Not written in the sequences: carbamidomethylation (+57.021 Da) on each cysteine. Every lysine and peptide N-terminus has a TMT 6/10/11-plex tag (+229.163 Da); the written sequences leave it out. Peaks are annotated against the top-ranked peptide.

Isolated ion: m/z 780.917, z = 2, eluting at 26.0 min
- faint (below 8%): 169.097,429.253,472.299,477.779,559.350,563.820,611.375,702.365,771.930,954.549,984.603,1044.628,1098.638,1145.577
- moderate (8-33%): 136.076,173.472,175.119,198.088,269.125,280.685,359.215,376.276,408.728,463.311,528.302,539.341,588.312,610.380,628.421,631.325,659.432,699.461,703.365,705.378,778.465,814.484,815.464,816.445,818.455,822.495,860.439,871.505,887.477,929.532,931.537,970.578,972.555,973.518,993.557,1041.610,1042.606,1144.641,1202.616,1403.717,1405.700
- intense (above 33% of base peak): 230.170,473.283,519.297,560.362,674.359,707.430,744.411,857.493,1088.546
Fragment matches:
y(1)+	175.12
y(4)+	473.28
y(5)+	588.31
y(7)+	887.48
y(10)+	1202.62
b(1)+	359.22
b(2)+	472.30
b(4)+	674.36
b(5)+	860.44
b(6)+	973.52
b(7)+	1088.55
b(8)+	1145.58
intact tag	230.17
Rank 1: ELSDWIN(deam)GIQR
Assignment confidence: 99%
Formula: C66[13C]4H110N17[15N]O22; Intensity explained: 27%; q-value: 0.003; Residues the ladder does not order: S3-D4, I9-Q10

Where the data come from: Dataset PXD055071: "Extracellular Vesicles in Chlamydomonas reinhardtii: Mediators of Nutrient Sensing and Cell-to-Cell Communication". Taxon: Chlamydomonas reinhardtii. Experimental condition: material: extracellular vesicles from culture medium. Peptides were generated by digestion with trypsin. How were the spectra acquired? On Orbitrap Fusion, using HCD.